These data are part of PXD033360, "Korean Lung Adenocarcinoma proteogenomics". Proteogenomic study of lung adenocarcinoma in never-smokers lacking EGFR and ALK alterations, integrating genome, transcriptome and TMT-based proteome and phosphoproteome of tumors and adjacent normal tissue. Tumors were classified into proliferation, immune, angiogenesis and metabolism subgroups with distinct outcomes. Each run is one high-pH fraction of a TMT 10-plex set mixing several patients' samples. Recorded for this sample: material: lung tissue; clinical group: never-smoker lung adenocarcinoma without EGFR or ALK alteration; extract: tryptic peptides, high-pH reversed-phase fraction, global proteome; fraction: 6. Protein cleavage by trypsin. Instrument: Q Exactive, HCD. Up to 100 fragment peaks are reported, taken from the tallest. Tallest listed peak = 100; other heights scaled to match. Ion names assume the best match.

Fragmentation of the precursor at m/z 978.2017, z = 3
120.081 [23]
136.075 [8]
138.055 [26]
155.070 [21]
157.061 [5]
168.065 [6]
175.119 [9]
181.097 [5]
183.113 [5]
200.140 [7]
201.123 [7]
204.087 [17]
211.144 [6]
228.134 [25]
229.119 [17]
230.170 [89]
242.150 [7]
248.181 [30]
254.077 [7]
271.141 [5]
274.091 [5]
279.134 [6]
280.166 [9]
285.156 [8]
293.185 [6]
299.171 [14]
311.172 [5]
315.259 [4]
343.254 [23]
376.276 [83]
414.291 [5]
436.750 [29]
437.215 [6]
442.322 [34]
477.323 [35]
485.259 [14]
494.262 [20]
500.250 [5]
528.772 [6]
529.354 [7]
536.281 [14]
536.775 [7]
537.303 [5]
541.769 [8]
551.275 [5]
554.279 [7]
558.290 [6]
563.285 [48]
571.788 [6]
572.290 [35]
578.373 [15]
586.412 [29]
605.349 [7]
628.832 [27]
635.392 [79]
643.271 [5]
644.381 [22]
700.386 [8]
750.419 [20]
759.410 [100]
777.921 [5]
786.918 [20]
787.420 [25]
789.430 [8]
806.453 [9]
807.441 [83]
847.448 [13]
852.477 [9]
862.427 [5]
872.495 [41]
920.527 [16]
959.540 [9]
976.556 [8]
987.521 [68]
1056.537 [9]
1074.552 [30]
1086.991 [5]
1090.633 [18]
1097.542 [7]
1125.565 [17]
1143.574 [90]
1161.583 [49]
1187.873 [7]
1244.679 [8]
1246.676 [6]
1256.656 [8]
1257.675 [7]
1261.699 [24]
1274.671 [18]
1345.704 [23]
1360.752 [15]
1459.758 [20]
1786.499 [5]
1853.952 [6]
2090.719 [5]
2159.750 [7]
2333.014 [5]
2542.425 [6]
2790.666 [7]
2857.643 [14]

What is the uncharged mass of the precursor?
2931.583 Da, calculated as (m/z − 1.00728) × 3.

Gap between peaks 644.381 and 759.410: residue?
Subtraction gives 115.029, which matches the residue mass of aspartate (D) (115.027).

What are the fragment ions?
y1 at 376.276, y2 at 477.323, y3 at 578.373, y4 at 635.392, y5 at 750.419, y6 at 807.441, y7 at 920.527, y9 at 1090.633, y11 at 1261.699, y12 at 1360.752, b1 at 343.254, b2 at 442.322, b3 at 529.354, b4 at 644.381, b5 at 759.410, b6 at 872.495, b7 at 987.521, b8 at 1074.552, b9 at 1161.583, b10 at 1274.671, b11 at 1345.704, b12 at 1459.758, y6-H2O at 789.430, y8-H2O at 959.540, y9-NH3^2+ at 537.303, y11-NH3 at 1244.679, b8-H2O at 1056.537, b9-H2O at 1143.574, b10-H2O at 1256.656, a1 at 315.259, a10 at 1246.676, SL-H2O internal at 183.113, NL-CO internal at 200.140, SL internal at 201.123, NL internal at 228.134, DL internal at 229.119, VGN internal at 271.141, GNL internal at 285.156, LAN internal at 299.171, tag ion at 230.170

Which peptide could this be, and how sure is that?
[TMT6plex]-LVSDDLDSSLANLVGNLGIGN[Deamidated]GTTK[TMT6plex]
Confidence in the match: very high

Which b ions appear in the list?
b1, b2, b3, b4, b5, b6, b7, b8, b9, b10, b11 and b12.

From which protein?
Phosphatidylinositol-binding clathrin assembly protein (PICALM, Q13492), residues 535 to 559.